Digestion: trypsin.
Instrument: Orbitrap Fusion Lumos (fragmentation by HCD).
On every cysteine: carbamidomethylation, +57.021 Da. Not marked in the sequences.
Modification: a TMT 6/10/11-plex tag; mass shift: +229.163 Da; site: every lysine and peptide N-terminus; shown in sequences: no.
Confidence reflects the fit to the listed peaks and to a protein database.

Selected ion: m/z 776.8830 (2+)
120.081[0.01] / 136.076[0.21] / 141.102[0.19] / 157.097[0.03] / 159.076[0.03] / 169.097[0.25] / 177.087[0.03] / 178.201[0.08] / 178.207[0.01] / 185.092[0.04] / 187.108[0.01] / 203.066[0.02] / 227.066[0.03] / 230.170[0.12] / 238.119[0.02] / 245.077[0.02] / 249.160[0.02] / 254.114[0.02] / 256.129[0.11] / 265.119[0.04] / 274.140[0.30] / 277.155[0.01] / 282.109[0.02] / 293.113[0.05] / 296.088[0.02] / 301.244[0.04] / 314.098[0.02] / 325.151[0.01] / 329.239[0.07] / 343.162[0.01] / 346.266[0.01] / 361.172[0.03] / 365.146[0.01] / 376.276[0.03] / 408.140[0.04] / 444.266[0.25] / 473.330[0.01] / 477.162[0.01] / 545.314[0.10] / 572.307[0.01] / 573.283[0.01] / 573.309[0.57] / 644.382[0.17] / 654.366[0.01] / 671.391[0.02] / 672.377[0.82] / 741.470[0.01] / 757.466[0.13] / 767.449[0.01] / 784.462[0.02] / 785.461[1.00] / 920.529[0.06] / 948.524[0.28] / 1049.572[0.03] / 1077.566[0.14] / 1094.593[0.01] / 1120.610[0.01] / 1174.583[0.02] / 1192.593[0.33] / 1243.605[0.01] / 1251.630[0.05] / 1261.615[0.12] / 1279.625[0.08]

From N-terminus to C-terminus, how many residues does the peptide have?
Number of residues: 12.

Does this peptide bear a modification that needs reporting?
No.

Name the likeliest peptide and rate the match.
VDEVLYEDSPAS [very high]

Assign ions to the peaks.
y2 = 177.087, y3 = 274.140, y4 = 361.172, b1 = 329.239, b2 = 444.266, b3 = 573.309, b4 = 672.377, b5 = 785.461, b6 = 948.524, b7 = 1077.566, b8 = 1192.593, b9 = 1279.625, y2-H2O = 159.076, y3-H2O = 256.129, y4-H2O = 343.162, b4-H2O = 654.366, b5-H2O = 767.449, b8-H2O = 1174.583, b9-H2O = 1261.615, a1 = 301.244, a3 = 545.314, a4 = 644.382, a5 = 757.466, a6 = 920.529, a7 = 1049.572, a9 = 1251.630, internal-PA-CO = 141.102, internal-SP-CO = 157.097, internal-PA = 169.097, internal-SP = 185.092, internal-DS = 203.066, internal-DE-H2O = 227.066, internal-DE = 245.077, internal-LY-CO = 249.160, internal-YE-CO = 265.119, internal-LY = 277.155, internal-YE = 293.113, internal-YED = 408.140, imm(Y) = 136.076, tag ion = 230.170